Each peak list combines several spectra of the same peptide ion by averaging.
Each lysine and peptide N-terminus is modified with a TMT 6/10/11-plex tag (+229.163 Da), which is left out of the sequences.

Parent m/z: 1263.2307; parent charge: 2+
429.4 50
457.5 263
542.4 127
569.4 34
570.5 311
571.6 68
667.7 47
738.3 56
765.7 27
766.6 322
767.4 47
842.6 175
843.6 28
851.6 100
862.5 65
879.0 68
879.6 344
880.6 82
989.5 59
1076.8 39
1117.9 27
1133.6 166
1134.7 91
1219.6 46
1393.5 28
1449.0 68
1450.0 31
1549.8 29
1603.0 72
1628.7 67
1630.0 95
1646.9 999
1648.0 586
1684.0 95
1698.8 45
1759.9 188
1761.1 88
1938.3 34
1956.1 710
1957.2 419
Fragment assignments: 842.6 y7, 989.5 y8, 1076.8 y9, 1133.6 y10, 1549.8 y14, 1646.9 y15, 1759.9 y16, 1956.1 y18, 457.5 b2, 570.5 b3, 766.6 b5, 879.6 b6, 1684.0 b14, 1630.0 y15-NH3, 862.5 b6-NH3, 429.4 a2, 542.4 a3, 851.6 a6, 571.6 b3 isotope, 767.4 b5 isotope, 843.6 y7 isotope, 880.6 b6 isotope, 1134.7 y10 isotope, 1648.0 y15 isotope, 1761.1 y16 isotope, 1957.2 y18 isotope
Proposed peptide: LNLPVLPTTTIGSFPQTVELR
P(correct): 99%
Could also be: none close

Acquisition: The sample was prepared from Zea mays. Fragmentation was carried out by CID. Fragment tolerance: 0.5 m/z.